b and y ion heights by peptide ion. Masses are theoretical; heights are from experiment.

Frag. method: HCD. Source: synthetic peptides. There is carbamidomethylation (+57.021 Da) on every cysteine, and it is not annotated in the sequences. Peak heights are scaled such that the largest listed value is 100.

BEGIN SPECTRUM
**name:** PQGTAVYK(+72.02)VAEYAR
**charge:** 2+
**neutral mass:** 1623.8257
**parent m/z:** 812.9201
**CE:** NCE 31
|Product m/z|Relative|assignment|
|-----|-----|-----|
|175.119|25|y1|
|226.119|100|b2|
|246.156|10|y2|
|283.140|23|b3|
|384.188|21|b4|
|409.219|13|y3|
|455.225|15|b5|
|536.277|11|y8(2+)|
|538.262|7|y4|
|554.293|15|b6|
|609.299|21|y5|
|700.364|5|y12(2+)|
|708.367|24|y6|
|717.357|6|b7|
|725.864|1|b13(2+)|
|908.484|20|y7|
|917.473|2|b8|
|1016.541|1|b9|
|1071.547|34|y8|
|1170.615|12|y9|
|1241.652|14|y10|
|1342.700|6|y11|
|1399.722|33|y12|
END SPECTRUM

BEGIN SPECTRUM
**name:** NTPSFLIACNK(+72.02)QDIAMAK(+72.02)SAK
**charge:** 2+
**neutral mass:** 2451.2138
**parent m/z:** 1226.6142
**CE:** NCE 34
|Product m/z|Relative|assignment|
|-----|-----|-----|
|147.113|42|y1|
|216.098|35|b2|
|218.150|29|y2|
|305.182|60|y3|
|505.298|69|y4|
|576.335|76|y5|
|660.335|28|b6|
|707.376|53|y6|
|778.413|100|y7|
|891.497|53|y8|
|1006.524|52|y9|
|1134.582|27|y10|
|1448.741|48|y12|
END SPECTRUM

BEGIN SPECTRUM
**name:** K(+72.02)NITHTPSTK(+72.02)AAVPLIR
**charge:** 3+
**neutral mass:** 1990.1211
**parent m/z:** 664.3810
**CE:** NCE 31
|Product m/z|Relative|assignment|
|-----|-----|-----|
|175.119|68|y1|
|249.674|10|y4(2+)|
|288.203|35|y2|
|299.208|5|y5(2+)|
|315.166|25|b2|
|333.682|1|b5(2+)|
|370.245|1|y7(2+)|
|384.206|12|b6(2+)|
|401.287|4|y3|
|428.250|12|b3|
|432.732|3|b7(2+)|
|470.303|4|y8(2+)|
|476.248|12|b8(2+)|
|498.340|100|y4|
|520.827|2|y9(2+)|
|526.772|3|b9(2+)|
|529.298|2|b4|
|597.408|37|y5|
|626.830|12|b10(2+)|
|662.349|10|b11(2+)|
|666.357|3|b5|
|668.445|68|y6|
|697.867|3|b12(2+)|
|739.482|57|y7|
|767.405|41|b6|
|864.457|1|b7|
|896.010|7|y16(2+)|
|939.599|11|y8|
|951.489|11|b8|
|1040.646|4|y9|
|1127.678|5|y10|
|1224.731|5|y11|
|1252.653|1|b10|
|1325.779|1|y12|
|1394.727|3|b12|
END SPECTRUM

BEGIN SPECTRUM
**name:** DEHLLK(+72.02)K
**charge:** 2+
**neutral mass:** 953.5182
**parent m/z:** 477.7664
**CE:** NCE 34
|Product m/z|Relative|assignment|
|-----|-----|-----|
|147.113|50|y1|
|245.077|5|b2|
|347.229|65|y2|
|355.732|100|y5(2+)|
|382.136|68|b3|
|420.253|7|y6(2+)|
|460.313|51|y3|
|495.220|42|b4|
|573.397|61|y4|
|608.304|22|b5|
|710.456|21|y5|
|808.420|5|b6|
END SPECTRUM

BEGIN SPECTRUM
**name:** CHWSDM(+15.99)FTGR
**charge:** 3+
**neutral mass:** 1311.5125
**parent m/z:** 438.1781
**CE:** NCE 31
|Product m/z|Relative|assignment|
|-----|-----|-----|
|175.119|100|y1|
|232.140|35|y2|
|240.632|3|y4(2+)|
|286.108|3|b4(2+)|
|314.150|4|y5(2+)|
|333.188|98|y3|
|480.257|95|y4|
|484.176|7|b3|
|627.292|7|y5|
|829.351|1|y7|
END SPECTRUM

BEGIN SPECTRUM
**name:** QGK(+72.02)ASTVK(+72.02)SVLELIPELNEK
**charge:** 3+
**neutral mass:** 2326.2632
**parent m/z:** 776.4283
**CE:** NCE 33
|Product m/z|Relative|assignment|
|-----|-----|-----|
|147.113|4|y1|
|186.087|3|b2|
|276.155|2|y2|
|365.193|6|y6(2+)|
|386.203|5|b3|
|390.198|14|y3|
|421.735|1|y7(2+)|
|457.241|6|b4|
|472.756|13|b8(2+)|
|503.282|11|y4|
|516.272|5|b9(2+)|
|542.798|3|y9(2+)|
|544.273|2|b5|
|565.806|3|b10(2+)|
|622.348|3|b11(2+)|
|632.325|4|y5|
|645.320|4|b6|
|729.378|100|y6|
|743.412|3|b13(2+)|
|744.389|13|b7|
|842.462|21|y7|
|944.505|7|b8|
|955.546|15|y8|
|1031.537|6|b9|
|1084.589|16|y9|
|1130.605|4|b10|
|1197.672|17|y10|
|1296.741|1|y11|
|1372.732|3|b12|
|1383.773|3|y12|
END SPECTRUM